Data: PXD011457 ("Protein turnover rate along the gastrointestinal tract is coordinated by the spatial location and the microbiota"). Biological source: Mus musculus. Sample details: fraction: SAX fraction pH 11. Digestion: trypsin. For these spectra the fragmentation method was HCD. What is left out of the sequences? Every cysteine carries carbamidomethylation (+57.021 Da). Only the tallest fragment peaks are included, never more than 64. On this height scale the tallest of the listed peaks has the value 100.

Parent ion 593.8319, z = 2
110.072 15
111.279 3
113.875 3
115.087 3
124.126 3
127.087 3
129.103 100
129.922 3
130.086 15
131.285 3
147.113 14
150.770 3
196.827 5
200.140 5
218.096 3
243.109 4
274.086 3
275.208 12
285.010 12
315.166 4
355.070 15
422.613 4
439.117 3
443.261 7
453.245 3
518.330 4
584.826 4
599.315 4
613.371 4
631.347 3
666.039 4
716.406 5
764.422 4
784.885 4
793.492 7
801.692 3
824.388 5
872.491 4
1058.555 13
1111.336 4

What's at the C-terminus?
It is lysine (K).

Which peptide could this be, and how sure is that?
KGEGVQNQAKK, probability 0.99

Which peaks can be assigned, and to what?
147.11 y1, 275.21 y2, 716.41 y6, 872.49 y8, 1058.56 y10, 315.17 b3, 599.32 b6, 129.10 y1-18, 130.09 y1-17, 453.25 b5-18, 824.39 b8-17, 584.83 prec-18^2+

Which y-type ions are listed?
y1, y2, y6, y8 and y10.

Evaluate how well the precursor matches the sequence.
The error is +2.2 ppm relative to the theoretical m/z of 593.8306.

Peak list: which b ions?
b3 and b6.

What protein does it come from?
Ribosome-binding protein 1 (Rrbp1, Q99PL5), residues 370 to 380.